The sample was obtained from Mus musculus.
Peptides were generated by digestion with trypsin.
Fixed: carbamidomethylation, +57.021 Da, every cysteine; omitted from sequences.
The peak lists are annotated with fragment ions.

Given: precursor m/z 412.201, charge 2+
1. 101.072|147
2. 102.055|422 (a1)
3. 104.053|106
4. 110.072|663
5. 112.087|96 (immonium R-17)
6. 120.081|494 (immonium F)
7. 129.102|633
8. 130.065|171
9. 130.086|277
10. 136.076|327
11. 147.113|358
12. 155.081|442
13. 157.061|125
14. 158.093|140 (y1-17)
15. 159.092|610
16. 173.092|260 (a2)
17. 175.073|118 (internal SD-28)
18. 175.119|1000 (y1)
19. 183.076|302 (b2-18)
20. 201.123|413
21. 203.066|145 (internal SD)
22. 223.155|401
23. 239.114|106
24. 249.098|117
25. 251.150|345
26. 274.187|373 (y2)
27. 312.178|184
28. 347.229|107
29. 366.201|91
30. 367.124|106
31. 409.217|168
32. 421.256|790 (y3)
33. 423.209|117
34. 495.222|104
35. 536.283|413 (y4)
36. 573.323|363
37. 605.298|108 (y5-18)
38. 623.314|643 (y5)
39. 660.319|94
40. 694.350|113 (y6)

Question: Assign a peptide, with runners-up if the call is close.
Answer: EASDFVR - near certain, 99%

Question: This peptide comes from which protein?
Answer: Solute carrier family 25 member 36 (Slc25a36, Q922G0), residues 222 to 228.

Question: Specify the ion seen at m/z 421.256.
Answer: Identity of m/z 421.256: y3 - the last 3 residues (FVR), charge 1+.